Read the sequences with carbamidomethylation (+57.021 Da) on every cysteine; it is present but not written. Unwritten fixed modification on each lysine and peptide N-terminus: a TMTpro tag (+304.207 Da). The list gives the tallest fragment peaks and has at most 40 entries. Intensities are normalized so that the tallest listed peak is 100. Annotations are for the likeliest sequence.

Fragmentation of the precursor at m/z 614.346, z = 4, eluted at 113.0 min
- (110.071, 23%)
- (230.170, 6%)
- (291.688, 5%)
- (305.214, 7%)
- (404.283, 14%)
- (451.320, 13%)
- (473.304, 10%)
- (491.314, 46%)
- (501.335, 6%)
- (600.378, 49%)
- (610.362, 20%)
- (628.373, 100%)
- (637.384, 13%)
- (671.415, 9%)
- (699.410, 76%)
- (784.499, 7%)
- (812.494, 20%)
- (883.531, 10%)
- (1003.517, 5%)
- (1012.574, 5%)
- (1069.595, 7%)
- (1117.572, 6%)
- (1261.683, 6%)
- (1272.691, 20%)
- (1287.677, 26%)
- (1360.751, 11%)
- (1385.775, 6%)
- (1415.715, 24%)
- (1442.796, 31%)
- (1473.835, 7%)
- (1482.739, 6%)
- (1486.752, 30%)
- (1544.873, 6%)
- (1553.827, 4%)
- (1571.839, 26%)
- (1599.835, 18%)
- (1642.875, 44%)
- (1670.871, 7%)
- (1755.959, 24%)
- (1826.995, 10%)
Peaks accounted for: -
Peptide: none found

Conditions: The sample material stems from Mus musculus. Sample details: material: chondrocytes; extract: total protein (unenriched); fraction: 03. Proteins were digested with trypsin. Tandem mass spectra were obtained on Orbitrap Fusion Lumos.